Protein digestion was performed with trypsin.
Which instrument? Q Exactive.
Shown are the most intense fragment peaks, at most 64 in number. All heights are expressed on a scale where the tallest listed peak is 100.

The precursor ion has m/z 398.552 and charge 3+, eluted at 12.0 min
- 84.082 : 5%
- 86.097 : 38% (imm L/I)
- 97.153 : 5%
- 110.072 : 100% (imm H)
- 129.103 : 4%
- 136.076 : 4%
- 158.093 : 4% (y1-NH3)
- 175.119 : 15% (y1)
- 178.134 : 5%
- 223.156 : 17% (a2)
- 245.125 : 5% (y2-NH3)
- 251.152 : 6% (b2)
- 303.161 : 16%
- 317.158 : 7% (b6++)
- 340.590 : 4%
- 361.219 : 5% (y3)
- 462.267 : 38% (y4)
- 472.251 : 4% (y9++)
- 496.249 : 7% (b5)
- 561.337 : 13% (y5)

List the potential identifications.
HLGTSHVTVSR - firm, 99%